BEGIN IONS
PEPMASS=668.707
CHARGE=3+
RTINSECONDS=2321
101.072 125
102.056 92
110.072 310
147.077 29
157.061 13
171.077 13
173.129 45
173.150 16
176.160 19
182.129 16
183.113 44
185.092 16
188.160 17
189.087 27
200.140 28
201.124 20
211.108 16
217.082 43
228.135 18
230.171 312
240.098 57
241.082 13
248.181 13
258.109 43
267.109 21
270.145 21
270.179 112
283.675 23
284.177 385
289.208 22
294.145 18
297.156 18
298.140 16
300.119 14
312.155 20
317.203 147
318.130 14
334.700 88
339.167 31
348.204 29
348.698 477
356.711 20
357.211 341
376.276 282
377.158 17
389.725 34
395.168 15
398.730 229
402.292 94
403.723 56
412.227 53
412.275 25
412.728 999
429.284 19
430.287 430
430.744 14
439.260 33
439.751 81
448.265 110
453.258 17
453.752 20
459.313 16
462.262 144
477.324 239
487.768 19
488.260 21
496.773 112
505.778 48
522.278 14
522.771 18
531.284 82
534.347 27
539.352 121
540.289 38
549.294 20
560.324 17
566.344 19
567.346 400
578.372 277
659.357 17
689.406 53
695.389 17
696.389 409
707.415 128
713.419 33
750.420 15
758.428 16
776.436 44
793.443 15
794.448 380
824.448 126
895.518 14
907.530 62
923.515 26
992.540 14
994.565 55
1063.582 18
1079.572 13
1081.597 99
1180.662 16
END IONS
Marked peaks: y1 +K[TMT6plex] 376.276, y2 +T 477.324, y3 +T 578.372, y4 +E 707.415, y5 +S 794.448, y6 +I 907.530, y7 +S 994.565, y8 +S 1081.597, y9 +V 1180.662, b1 +[TMT6plex]-S 317.203, b2 +I 430.287, b3 +H 567.346, b3^2 284.177, b4 +E 696.389, b4^2 348.698, b5 +Q 824.448, b5^2 412.728, b6 +V 923.515, b6^2 462.262, b7^2 +S 505.778, b8^2 +S 549.294, y2-H2O 459.313, y4-H2O 689.406, y5-H2O 776.436, y8-H2O 1063.582, b2-H2O 412.275, b5-H2O^2 403.723, b6-H2O^2 453.258, b6-NH3^2 453.752, b7-H2O 992.540, b7-H2O^2 496.773, b8-H2O 1079.572, b8-H2O^2 540.289, a1 289.208, a2 402.292, a3 539.352, a6 895.518, internal-SI-CO 173.129, internal-SI-H2O 183.113, internal-SE-CO 189.087, internal-QV-CO 200.140, internal-SI 201.124, internal-SE 217.082, internal-QV 228.135, internal-EQ-H2O 240.098, internal-EQ 258.109, internal-HE 267.109, internal-SET-H2O 300.119, internal-SET 318.130, internal-HEQ-H2O 377.158, internal-HEQ 395.168, imm(Q) 101.072, imm(E) 102.056, imm(H) 110.072, intact tag 230.171
Likeliest peptide: [TMT6plex]-SIHEQVSSISETTK[TMT6plex] (confidence 0.99)
Elemental formula: C80[13C]8H148N20[15N]2O30
Theoretical neutral mass: 2003.0941 Da
Intensity explained: 80%
Cleavages seen: 13 of 13
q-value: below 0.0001
Taxon: Mus musculus
Precursor neutral mass: 2003.099 Da

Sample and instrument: The sample was prepared from Mus musculus. Sample conditions: material: skeletal muscle. Enzymatic digestion was performed using trypsin. Tandem mass spectra were obtained on Q Exactive HF.